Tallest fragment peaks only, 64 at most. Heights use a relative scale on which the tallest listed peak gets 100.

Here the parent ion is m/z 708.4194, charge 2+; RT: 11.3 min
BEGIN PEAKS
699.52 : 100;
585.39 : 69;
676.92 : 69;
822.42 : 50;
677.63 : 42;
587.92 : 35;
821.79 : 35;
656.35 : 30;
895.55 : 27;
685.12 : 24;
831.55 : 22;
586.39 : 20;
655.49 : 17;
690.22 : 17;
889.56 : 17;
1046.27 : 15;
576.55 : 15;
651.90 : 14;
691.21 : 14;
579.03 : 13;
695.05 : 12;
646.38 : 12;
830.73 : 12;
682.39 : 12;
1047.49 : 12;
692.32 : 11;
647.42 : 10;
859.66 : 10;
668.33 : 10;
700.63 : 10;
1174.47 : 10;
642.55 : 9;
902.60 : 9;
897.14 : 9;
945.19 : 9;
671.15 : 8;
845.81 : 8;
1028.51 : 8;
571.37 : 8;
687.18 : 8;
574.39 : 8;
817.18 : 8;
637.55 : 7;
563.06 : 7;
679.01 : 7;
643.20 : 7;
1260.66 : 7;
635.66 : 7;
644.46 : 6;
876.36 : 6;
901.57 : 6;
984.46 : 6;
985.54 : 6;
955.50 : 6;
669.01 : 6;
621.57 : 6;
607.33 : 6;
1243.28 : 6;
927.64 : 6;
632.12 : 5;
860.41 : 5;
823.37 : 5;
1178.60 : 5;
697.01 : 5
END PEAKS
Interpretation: IKKTQDQISNIK, 0.98
Chemical formula: C61H110N18O20; Monoisotopic mass: 1414.8144 Da; Bonds covered: 4 of 11; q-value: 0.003; Protein: LIM and SH3 domain protein 1 (LASP1, Q14847); Location: 110-121; Neutral mass: 1414.824 Da; Order taken from the database: K3-Q7, S9-K12
Fragment assignments:
BEGIN PEAKS
699.52 : 100 = prec-H2O²⁺;
585.39 : 69 = ?;
676.92 : 69 = ?;
822.42 : 50 = ?;
677.63 : 42 = ?;
587.92 : 35 = y10²⁺;
821.79 : 35 = ?;
656.35 : 30 = ?;
895.55 : 27 = ?;
685.12 : 24 = ?;
831.55 : 22 = ?;
586.39 : 20 = ?;
655.49 : 17 = ?;
690.22 : 17 = ?;
889.56 : 17 = ?;
1046.27 : 15 = ?;
576.55 : 15 = ?;
651.90 : 14 = y11²⁺;
691.21 : 14 = ?;
579.03 : 13 = b10²⁺ or y10-H2O²⁺;
695.05 : 12 = ?;
646.38 : 12 = ?;
830.73 : 12 = ?;
682.39 : 12 = ?;
1047.49 : 12 = ?;
692.32 : 11 = ?;
647.42 : 10 = ?;
859.66 : 10 = ?;
668.33 : 10 = ?;
700.63 : 10 = ?;
1174.47 : 10 = y10;
642.55 : 9 = ?;
902.60 : 9 = ?;
897.14 : 9 = ?;
945.19 : 9 = ?;
671.15 : 8 = ?;
845.81 : 8 = ?;
1028.51 : 8 = y9-H2O;
571.37 : 8 = a5;
687.18 : 8 = ?;
574.39 : 8 = y5;
817.18 : 8 = ?;
637.55 : 7 = ?;
563.06 : 7 = ?;
679.01 : 7 = ?;
643.20 : 7 = ?;
1260.66 : 7 = ?;
635.66 : 7 = ?;
644.46 : 6 = ?;
876.36 : 6 = ?;
901.57 : 6 = ?;
984.46 : 6 = ?;
985.54 : 6 = ?;
955.50 : 6 = b8;
669.01 : 6 = ?;
621.57 : 6 = ?;
607.33 : 6 = ?;
1243.28 : 6 = ?;
927.64 : 6 = ?;
632.12 : 5 = ?;
860.41 : 5 = ?;
823.37 : 5 = ?;
1178.60 : 5 = ?;
697.01 : 5 = ?
END PEAKS

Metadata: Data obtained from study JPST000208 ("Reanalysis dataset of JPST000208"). The sample was taken from Homo sapiens. Experimental condition: material: cultured cells; health: colorectal cancer; mixed cell lines: SW480 (non-metastatic) and SW620 (metastatic). The digestion used trypsin. The peptides were measured on LTQ Orbitrap Velos. Fragment masses are of low resolution, good to about 0.5 m/z.